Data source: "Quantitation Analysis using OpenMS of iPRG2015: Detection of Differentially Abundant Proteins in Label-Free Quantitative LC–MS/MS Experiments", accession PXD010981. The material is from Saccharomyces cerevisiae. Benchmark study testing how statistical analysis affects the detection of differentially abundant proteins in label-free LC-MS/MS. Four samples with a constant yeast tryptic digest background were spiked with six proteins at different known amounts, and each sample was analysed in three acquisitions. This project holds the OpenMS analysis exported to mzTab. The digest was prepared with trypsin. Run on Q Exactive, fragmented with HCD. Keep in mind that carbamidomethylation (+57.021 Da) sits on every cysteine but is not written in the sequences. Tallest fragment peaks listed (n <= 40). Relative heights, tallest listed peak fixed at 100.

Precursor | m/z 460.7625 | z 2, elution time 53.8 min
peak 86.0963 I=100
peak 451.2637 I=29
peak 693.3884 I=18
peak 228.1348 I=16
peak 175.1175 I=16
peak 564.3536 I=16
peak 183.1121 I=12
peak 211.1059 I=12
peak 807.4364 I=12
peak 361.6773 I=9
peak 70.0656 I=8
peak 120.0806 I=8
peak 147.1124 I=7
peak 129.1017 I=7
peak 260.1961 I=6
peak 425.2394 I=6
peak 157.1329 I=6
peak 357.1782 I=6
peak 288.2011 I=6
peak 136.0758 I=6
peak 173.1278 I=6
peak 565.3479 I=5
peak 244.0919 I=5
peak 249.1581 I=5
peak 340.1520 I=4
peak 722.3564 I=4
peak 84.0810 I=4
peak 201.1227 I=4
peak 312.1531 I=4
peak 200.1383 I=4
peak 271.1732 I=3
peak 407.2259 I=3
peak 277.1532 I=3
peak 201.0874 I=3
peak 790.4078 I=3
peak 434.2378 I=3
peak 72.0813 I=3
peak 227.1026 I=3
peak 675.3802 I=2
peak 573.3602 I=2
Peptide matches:
#1 LNEIYIR - 0.99
Calculated monoisotopic mass: 919.5127 Da
Intensity explained: 71%
Backbone bonds with an ion: 6 of 6
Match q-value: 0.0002
From protein: LSM complex subunit LSM4 (LSM4, P40070)
Protein positions: 66-72
Protein's organism: Saccharomyces cerevisiae
Precursor neutral mass: 919.510 Da
Order not fixed by the main ion series: none
Matched peaks:
peak 86.0963 I=100 "Imm-L/I"
peak 451.2637 I=29 "y3"
peak 693.3884 I=18 "y5"
peak 228.1348 I=16 "b2"
peak 175.1175 I=16 "y1"
peak 564.3536 I=16 "y4"
peak 183.1121 I=12 "?"
peak 211.1059 I=12 "b2-NH3"
peak 807.4364 I=12 "y6"
peak 361.6773 I=9 "?"
peak 70.0656 I=8 "?"
peak 120.0806 I=8 "?"
peak 147.1124 I=7 "?"
peak 129.1017 I=7 "?"
peak 260.1961 I=6 "?"
peak 425.2394 I=6 "?"
peak 157.1329 I=6 "?"
peak 357.1782 I=6 "b3"
peak 288.2011 I=6 "y2"
peak 136.0758 I=6 "Imm-Y"
peak 173.1278 I=6 "?"
peak 565.3479 I=5 "?"
peak 244.0919 I=5 "internal NE"
peak 249.1581 I=5 "internal IY-CO"
peak 340.1520 I=4 "b3-NH3"
peak 722.3564 I=4 "?"
peak 84.0810 I=4 "?"
peak 201.1227 I=4 "?"
peak 312.1531 I=4 "?"
peak 200.1383 I=4 "a2"
peak 271.1732 I=3 "y2-NH3"
peak 407.2259 I=3 "?"
peak 277.1532 I=3 "internal IY"
peak 201.0874 I=3 "?"
peak 790.4078 I=3 "y6-NH3"
peak 434.2378 I=3 "y3-NH3"
peak 72.0813 I=3 "?"
peak 227.1026 I=3 "?"
peak 675.3802 I=2 "y5-H2O"
peak 573.3602 I=2 "?"